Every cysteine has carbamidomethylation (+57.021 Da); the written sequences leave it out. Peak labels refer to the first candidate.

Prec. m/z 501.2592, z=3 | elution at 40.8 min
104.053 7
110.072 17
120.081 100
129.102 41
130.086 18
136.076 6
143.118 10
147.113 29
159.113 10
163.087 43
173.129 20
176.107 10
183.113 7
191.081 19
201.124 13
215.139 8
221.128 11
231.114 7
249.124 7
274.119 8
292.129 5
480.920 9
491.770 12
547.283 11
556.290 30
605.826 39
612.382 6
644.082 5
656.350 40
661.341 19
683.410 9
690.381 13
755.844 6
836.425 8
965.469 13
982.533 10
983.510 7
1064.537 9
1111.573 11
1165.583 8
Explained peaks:
147.113 y1
982.533 y8
491.770 y8^2
1111.573 y9
556.290 y9^2
605.826 y10^2
656.350 y11^2
191.081 b1
292.129 b2
129.102 y1-H2O
130.086 y1-NH3
547.283 y9-H2O^2
274.119 b2-H2O
163.087 a1
173.129 internal TV-CO
183.113 internal TV-H2O
201.124 internal TV
120.081 imm(F)
136.076 imm(Y)
Best match: [+43.0058]-FTVETASREYKK (0.90)
Precursor error: -1.0 ppm; Explained intensity: 70%; Backbone bonds with an ion: 5 of 11; Protein match: DNA topoisomerase 2-alpha (TOP2A, P11388); Protein positions: 177-188; Species: Homo sapiens

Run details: Sample from Homo sapiens. Sample conditions: strain: U2OS; treatment: untreated; time: 0 h; extract: His10-SUMO-2 conjugate purification (denaturing). Enzyme used for proteolysis: trypsin. MS/MS fragmentation: HCD.